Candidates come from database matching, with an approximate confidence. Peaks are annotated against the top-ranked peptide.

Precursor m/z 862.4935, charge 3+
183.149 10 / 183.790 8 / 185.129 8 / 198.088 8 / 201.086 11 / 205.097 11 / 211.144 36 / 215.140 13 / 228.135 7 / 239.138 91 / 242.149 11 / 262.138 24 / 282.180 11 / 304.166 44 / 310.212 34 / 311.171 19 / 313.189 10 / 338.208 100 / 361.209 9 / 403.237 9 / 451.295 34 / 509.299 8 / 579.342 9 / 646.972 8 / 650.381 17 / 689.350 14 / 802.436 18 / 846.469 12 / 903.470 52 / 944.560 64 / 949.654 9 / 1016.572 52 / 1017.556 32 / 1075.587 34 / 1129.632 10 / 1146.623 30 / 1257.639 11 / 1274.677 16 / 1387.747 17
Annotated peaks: b2 (205.10) | y2 (262.14) | int. LPA (282.18) | b3 (304.17) | y3 (361.21) | b4 (403.24) | y6 (689.35) | y7 (802.44) | b8 (846.47) | y8 (903.47) | y9 (1016.57) | y10 (1129.63)
Best hit: FGVVQTTLPAILNTLLTLQEAVDK at M+1
Probability correct: 90%
PTMs: none; Intensity explained: 29%; Cleavages seen: 11 of 23; Measured neutral mass: 2584.459 Da (M+1 peak)

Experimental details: The sample material stems from Homo sapiens. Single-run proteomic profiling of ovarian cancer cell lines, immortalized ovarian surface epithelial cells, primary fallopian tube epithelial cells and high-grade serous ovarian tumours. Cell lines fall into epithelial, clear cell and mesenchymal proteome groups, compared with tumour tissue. Recorded for this sample: material: cell line; strain: OVKATE. Digestion protease: trypsin. Acquired with HCD fragmentation.